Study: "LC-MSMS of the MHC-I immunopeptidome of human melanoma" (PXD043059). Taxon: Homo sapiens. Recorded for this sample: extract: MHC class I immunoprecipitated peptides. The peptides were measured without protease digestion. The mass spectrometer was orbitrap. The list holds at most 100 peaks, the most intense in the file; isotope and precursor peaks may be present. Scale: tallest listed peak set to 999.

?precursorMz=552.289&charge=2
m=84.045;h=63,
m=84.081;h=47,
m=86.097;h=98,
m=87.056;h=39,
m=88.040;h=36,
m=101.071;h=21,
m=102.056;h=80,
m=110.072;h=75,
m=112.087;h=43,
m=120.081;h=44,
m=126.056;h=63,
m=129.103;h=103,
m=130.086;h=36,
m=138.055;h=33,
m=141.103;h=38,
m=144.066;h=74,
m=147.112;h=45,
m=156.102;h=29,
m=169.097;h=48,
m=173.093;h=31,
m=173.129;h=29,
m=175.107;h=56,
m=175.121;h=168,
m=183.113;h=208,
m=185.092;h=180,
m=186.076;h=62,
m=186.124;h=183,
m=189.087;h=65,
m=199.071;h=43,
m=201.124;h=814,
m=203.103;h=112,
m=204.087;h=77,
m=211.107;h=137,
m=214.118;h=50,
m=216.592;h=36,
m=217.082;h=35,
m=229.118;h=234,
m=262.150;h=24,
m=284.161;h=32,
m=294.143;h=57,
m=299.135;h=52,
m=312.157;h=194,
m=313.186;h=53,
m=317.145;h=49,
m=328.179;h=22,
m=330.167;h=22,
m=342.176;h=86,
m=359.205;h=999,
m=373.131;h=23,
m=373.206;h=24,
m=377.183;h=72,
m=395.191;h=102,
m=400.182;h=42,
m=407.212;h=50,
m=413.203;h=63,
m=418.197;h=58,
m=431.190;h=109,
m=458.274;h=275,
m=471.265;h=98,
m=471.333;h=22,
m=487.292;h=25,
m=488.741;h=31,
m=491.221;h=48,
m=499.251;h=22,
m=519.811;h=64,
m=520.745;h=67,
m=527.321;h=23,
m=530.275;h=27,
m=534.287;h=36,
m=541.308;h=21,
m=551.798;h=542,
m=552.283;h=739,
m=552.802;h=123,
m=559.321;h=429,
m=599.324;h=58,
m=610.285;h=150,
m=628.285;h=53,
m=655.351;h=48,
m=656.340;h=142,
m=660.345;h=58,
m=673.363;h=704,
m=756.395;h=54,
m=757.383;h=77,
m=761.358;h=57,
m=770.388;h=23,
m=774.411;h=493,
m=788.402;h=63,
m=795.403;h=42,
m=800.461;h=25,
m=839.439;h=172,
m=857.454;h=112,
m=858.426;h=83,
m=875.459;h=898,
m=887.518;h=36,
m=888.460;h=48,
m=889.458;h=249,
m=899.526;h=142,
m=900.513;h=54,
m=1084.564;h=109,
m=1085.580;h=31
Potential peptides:
  EVTTNTVPSR (firm, 99%)
Theoretical neutral mass: 1102.5619 Da
Intensity explained: 56%
Bond coverage: 8 of 9
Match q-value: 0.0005
Organism: Homo sapiens
Observed mass: 1102.563 Da
Stretches of unproven order: E1-V2
What each peak is: 175.121: y1+ | 262.150: y2+ | 359.205: y3+ | 458.274: y4+ | 559.321: y5+ | 673.363: y6+ | 774.411: y7+ | 875.459: y8+ | 229.118: b2+ | 330.167: b3+ | 342.176: y3-NH3+ | 541.308: y5-H2O+ | 655.351: y6-H2O+ | 656.340: y6-NH3+ | 328.179: y6-H2O++ | 756.395: y7-H2O+ | 757.383: y7-NH3+ | 857.454: y8-H2O+ | 858.426: y8-NH3+ | 211.107: b2-H2O+ | 312.157: b3-H2O+ | 413.203: b4-H2O+ | 102.056: a1+ | 201.124: a2+ | 175.107: int. TT-CO | 185.092: int. PS | 203.103: int. TT | 284.161: int. VPS | 299.135: int. TTN-H2O | 317.145: int. TTN | 418.197: int. TTNT | 84.045: immonium E-H2O | 87.056: immonium N | 112.087: immonium R-NH3